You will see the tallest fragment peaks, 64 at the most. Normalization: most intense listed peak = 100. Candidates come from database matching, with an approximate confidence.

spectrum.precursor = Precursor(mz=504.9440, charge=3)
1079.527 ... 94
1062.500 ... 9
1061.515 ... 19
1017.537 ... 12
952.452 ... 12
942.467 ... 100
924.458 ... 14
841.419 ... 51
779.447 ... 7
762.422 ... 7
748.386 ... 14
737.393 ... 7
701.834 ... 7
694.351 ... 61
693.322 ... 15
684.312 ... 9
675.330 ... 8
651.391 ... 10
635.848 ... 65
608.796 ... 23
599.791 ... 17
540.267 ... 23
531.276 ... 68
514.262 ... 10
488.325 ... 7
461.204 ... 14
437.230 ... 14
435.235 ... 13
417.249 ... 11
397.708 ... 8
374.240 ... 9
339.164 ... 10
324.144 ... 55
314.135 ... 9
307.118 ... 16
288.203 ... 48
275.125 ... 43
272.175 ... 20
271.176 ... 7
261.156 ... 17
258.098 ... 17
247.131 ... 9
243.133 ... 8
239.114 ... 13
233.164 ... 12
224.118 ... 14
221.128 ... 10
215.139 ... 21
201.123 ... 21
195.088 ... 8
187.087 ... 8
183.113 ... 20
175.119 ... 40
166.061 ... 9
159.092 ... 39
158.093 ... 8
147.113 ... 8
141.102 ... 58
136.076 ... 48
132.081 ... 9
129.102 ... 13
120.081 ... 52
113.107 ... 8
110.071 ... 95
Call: LEPRPSVAEVPYR [0.90]
Modified residues: none
Molecular formula: C68H109N19O20
Calculated mass: 1511.8096 Da
Error: +0.4 ppm
Share of listed intensity explained: 15%
Backbone bonds with an ion: 5 of 12
Source protein: Septin-9 (Septin9, Q80UG5)
Residues: 223-235
Protein's organism: Mus musculus
Precursor neutral mass: 1511.810 Da
Residues whose order the peaks leave open: L1-E2, P3-R4, P5-V7, A8-V10, P11-Y12
Ion assignments:
1079.527 ... 94 [unknown]
1062.500 ... 9 [unknown]
1061.515 ... 19 [unknown]
1017.537 ... 12 [y9]
952.452 ... 12 [unknown]
942.467 ... 100 [unknown]
924.458 ... 14 [unknown]
841.419 ... 51 [unknown]
779.447 ... 7 [b7]
762.422 ... 7 [unknown]
748.386 ... 14 [unknown]
737.393 ... 7 [unknown]
701.834 ... 7 [unknown]
694.351 ... 61 [unknown]
693.322 ... 15 [unknown]
684.312 ... 9 [unknown]
675.330 ... 8 [unknown]
651.391 ... 10 [unknown]
635.848 ... 65 [y11++]
608.796 ... 23 [unknown]
599.791 ... 17 [unknown]
540.267 ... 23 [unknown]
531.276 ... 68 [unknown]
514.262 ... 10 [unknown]
488.325 ... 7 [unknown]
461.204 ... 14 [unknown]
437.230 ... 14 [unknown]
435.235 ... 13 [y3]
417.249 ... 11 [unknown]
397.708 ... 8 [unknown]
374.240 ... 9 [unknown]
339.164 ... 10 [unknown]
324.144 ... 55 [unknown]
314.135 ... 9 [unknown]
307.118 ... 16 [unknown]
288.203 ... 48 [unknown]
275.125 ... 43 [unknown]
272.175 ... 20 [unknown]
271.176 ... 7 [unknown]
261.156 ... 17 [unknown]
258.098 ... 17 [unknown]
247.131 ... 9 [unknown]
243.133 ... 8 [b2]
239.114 ... 13 [unknown]
233.164 ... 12 [unknown]
224.118 ... 14 [unknown]
221.128 ... 10 [unknown]
215.139 ... 21 [a2]
201.123 ... 21 [unknown]
195.088 ... 8 [unknown]
187.087 ... 8 [unknown]
183.113 ... 20 [unknown]
175.119 ... 40 [y1]
166.061 ... 9 [unknown]
159.092 ... 39 [unknown]
158.093 ... 8 [y1-NH3]
147.113 ... 8 [unknown]
141.102 ... 58 [unknown]
136.076 ... 48 [immonium Y]
132.081 ... 9 [unknown]
129.102 ... 13 [unknown]
120.081 ... 52 [unknown]
113.107 ... 8 [unknown]
110.071 ... 95 [unknown]

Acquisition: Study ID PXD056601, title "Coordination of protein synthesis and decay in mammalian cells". The specimen is from Mus musculus. Proteins were proteolysed with trypsin. Which instrument and fragmentation? Orbitrap Exploris 480 and HCD.